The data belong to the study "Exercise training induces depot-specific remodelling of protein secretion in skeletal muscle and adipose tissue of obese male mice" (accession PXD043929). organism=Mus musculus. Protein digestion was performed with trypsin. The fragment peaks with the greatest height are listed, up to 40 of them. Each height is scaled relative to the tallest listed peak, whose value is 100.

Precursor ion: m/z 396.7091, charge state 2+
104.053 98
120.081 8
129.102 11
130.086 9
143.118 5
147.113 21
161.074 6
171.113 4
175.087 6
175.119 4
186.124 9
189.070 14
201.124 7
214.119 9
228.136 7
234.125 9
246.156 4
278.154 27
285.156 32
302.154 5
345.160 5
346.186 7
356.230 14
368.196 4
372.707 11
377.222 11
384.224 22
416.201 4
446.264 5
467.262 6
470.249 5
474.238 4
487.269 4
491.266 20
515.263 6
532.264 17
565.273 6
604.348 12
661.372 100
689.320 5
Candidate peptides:
1) MGINVMK | firm
Mass error: +0.4 ppm
Explained intensity: 79%
Protein: Fatty acid-binding protein, intestinal (Fabp2, P55050)
Protein's organism: Mus musculus
Precursor neutral mass: 791.404 Da
Order taken from the database: none
What each peak is: Imm-M 104.053, y1-H2O 129.102, y1-NH3 130.086, int. GI-CO 143.118, y1 147.113, a2 161.074, int. GI 171.113, int. NV-CO 186.124, b2 189.070, int. NV 214.119, int. IN 228.136, y2 278.154, int. GIN 285.156, b3 302.154, int. NVM 345.160, y3 377.222, int. GINV 384.224, b4 416.201, y4-NH3 474.238, a5 487.269, y4 491.266, b5 515.263, y5 604.348, y6 661.372